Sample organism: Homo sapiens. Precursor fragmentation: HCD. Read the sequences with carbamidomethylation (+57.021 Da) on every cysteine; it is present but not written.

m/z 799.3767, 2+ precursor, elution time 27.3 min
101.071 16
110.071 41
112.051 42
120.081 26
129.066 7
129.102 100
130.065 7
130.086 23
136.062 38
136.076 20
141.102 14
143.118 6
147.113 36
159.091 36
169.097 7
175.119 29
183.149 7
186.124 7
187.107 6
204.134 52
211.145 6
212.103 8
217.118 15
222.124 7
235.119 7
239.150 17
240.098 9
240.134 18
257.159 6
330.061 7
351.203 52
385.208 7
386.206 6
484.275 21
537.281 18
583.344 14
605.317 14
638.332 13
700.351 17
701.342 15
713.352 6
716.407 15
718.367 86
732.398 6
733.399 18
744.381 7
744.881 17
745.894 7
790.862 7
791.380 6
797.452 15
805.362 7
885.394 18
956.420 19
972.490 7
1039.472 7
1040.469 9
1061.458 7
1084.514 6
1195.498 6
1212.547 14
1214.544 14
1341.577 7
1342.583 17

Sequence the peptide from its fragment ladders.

The precursor ion (m/z 799.3767, charge 2+) has a neutral mass of 1596.739 Da.

y series read C-terminus first; origin at water plus a proton (19.018):
y1 147.113: +128.095 = K
y2 204.134: +57.021 = G
y3 351.203: +147.069 = F
y4 537.281: +186.078 = W
y5 638.332: +101.051 = T
y7 885.394: +247.062 = possibly C(+57.02) + S
y8 956.420: +71.026 = A
y10 1212.547: +256.127 = maybe Q + Q
y11 1341.577: +129.030 = E
Last y ion to whole peptide (MH+): 256.17 = possibly K + Q

b ladder as read from the N-terminus, with a proton (1.007) as the base:
b2 257.159: +256.152 = possibly K + Q
b3 386.206: +129.047 = E
b 713.352: +327.146 = an unread stretch
b 1061.458: +348.106 = an unread stretch

From these steps alone: [256.152 Da]E[256.127 Da]A[247.062 Da]TWFGK.

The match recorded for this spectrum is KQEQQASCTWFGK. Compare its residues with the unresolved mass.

KQ accounts for the 256.152 gap (calc. 256.154).
QQ accounts for the 256.127 gap (calc. 256.117).
SC(+57.02) accounts for the 247.062 gap (calc. 247.063).
Peptide mass: 1596.735 Da (calculated).

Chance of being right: 99%
Assigned peaks: 101.071 Imm-Q | 120.081 Imm-F | 129.102 y1-H2O | 130.086 y1-NH3 | 147.113 y1 | 159.091 Imm-W | 186.124 y2-H2O | 187.107 y2-NH3 | 204.134 y2 | 239.150 b2-H2O | 240.134 b2-NH3 | 257.159 b2 | 351.203 y3 | 386.206 b3 | 537.281 y4 | 638.332 y5 | 713.352 b6 | 790.862 parent-NH3²⁺ | 885.394 y7 | 956.420 y8 | 1061.458 b9 | 1195.498 y10-NH3 | 1212.547 y10 | 1341.577 y11